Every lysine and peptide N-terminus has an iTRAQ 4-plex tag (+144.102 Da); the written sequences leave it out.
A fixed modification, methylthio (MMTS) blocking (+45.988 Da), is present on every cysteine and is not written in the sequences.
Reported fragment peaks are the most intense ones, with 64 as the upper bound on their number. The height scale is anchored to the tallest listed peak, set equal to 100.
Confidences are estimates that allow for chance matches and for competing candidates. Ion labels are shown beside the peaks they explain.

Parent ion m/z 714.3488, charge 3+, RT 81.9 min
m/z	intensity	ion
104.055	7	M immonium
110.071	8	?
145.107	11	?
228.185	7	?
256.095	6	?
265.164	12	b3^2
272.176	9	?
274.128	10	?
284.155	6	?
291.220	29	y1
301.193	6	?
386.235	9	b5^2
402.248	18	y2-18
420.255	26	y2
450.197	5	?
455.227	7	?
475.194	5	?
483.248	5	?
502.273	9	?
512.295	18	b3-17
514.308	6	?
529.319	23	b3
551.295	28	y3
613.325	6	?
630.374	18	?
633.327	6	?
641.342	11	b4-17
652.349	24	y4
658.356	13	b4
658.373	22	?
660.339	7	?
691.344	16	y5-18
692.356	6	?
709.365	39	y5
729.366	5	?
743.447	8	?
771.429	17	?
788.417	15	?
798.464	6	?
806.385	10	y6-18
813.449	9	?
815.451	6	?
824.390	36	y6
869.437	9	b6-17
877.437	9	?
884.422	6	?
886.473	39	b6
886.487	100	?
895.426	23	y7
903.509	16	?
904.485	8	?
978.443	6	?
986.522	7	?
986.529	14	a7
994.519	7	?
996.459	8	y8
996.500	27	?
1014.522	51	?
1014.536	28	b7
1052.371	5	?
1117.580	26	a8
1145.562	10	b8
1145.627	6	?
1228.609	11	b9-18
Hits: {"RLDELDQMTADGTMEK": "99%"}
Modifications: only the fixed ones; Elemental formula: C82[13C]6H149N23[15N]2O32S2; Theoretical neutral mass: 2140.0384 Da; Precursor mass error: -6.4 ppm; Intensity explained: 50%; Cleavages seen: 13 of 15; Source protein: Small ribosomal subunit protein uS2 (rpsB, A0A2W1KH19); Position in protein: 114-129; Neutral mass: 2140.025 Da; Order not shown by the fragments: R1-D3

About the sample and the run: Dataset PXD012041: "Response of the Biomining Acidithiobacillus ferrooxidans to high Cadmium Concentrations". The sample was sourced from Acidithiobacillus ferrooxidans ATCC 53993. Conditions of this sample: strain: ATCC 53993; material: cells; itraq mix: control (114), adapted to 100 mM CdSO4 (115), 60 min shock in 75 mM CdSO4 (116). Protein cleavage by trypsin. Note that the instrument was TripleTOF 5600.